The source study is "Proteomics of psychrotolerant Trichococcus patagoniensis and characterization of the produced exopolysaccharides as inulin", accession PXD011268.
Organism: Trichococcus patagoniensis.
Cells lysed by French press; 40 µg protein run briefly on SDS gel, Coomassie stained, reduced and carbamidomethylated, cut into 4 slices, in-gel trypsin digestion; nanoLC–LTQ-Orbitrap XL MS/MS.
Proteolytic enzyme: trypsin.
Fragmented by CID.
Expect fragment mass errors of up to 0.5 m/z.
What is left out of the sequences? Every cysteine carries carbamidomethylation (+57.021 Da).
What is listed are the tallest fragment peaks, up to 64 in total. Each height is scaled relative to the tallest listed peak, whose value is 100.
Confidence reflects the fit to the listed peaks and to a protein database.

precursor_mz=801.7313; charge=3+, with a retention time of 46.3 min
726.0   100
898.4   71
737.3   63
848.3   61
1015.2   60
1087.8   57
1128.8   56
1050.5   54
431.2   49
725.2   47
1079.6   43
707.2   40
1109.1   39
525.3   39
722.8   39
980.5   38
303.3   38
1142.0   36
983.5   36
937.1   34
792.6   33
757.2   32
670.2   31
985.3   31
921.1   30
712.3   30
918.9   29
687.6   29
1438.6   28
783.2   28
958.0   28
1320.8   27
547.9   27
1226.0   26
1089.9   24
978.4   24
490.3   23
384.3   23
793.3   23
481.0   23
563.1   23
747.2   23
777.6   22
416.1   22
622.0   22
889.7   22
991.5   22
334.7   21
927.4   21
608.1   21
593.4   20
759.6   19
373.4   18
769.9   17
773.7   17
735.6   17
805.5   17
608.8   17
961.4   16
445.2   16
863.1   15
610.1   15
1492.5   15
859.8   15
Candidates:
1) DIPLPDLDTENAECIVYAAGVK: 90%
Monoisotopic mass: 2402.1675 Da | Precursor mass error: +1.9 ppm | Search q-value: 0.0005 | From protein: Phosphoribosylamine--glycine ligase (purD, A0A2T5IIJ8) | Position in protein: 345-366 | Taxon: Trichococcus patagoniensis | Precursor neutral mass: 2402.172 Da
Assigned peaks: 898.4 b16(2+); 1087.8 y20(2+); 1128.8 b21(2+); 1079.6 b20(2+); 707.2 y7; 980.5 y9 or b9; 303.3 y3; 792.6 b14(2+); 712.3 y13(2+) or b13(2+); 889.7 b16-H2O(2+); 608.1 y6; 445.2 y5